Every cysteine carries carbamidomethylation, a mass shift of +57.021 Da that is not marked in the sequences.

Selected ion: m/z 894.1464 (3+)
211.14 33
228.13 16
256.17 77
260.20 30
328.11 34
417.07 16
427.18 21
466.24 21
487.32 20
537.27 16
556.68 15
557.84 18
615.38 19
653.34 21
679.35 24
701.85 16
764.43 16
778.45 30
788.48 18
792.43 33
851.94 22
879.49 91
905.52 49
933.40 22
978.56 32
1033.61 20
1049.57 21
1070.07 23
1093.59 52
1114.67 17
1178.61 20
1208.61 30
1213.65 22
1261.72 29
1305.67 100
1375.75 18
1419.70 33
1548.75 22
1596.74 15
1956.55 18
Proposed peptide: AALASGAHLLKVENPDDVTYQNIIK
Confidence: very high, 99%
Other contenders: none in contention
Theoretical neutral mass: 2679.4232 Da | Intensity explained: 79% | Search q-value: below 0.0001 | Protein match: HAD-superfamily hydrolase, subfamily IA, variant 3 (Fjoh_0350, A5FN28) | Residues: 176-200 | Species: Flavobacterium johnsoniae | Observed mass: 2679.417 Da | Order not shown by the fragments: A1-L3, A4-A7, N22-I23, I24-K25
Assignments:
ion	m/z
y11	1305.67
y7	879.49
b3	256.17
y9	1093.59
b10	905.52
PDD internal	328.11
b9	792.43
y12	1419.70
y8	978.56
y10	1208.61
y2	260.20
y6	778.45
b13	1261.72
b8	679.35
y18++	1070.07
b17++	851.94
y13	1548.75
y11++	653.34
PDDV internal	427.18
y4	487.32
b11	1033.61
y5	615.38
b14	1375.75
b12-H2O++	557.84
b12-H2O	1114.67
NI internal	228.13
a9	764.43
y12-NH3++	701.85

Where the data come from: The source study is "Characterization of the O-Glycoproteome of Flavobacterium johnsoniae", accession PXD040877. The sample material stems from Flavobacterium johnsoniae UW101. The digest was prepared with trypsin. Instrument used: Orbitrap Fusion Lumos.